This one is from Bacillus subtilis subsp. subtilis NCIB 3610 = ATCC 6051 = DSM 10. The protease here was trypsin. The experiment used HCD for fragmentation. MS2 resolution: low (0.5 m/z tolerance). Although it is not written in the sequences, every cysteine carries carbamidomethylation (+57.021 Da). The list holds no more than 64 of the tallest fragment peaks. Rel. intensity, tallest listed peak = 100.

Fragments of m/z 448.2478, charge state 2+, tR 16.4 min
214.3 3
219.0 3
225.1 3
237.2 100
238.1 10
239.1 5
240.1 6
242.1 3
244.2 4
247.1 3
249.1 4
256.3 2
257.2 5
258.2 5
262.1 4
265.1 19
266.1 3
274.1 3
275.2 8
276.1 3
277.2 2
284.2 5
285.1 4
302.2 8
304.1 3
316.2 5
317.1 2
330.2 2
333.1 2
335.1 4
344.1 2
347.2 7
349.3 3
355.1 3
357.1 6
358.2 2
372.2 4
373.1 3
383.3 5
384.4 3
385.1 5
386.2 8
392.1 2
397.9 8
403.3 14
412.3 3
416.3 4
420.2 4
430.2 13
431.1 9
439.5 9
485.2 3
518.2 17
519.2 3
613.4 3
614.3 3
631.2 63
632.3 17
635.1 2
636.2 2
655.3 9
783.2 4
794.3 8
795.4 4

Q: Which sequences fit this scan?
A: TYIDQKK [99%]

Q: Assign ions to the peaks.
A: 275.2 is y2, 403.3 is y3, 518.2 is y4, 631.2 is y5, 265.1 is b2, 257.2 is y2-H2O, 386.2 is y3-NH3, 613.4 is y5-H2O, 614.3 is y5-NH3, 247.1 is b2-H2O, 237.2 is a2, 439.5 is precursor-H2O++, 519.2 is y4 iso1, 632.3 is y5 iso1

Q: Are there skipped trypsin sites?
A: 1, located after K6.

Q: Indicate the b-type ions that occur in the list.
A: b2.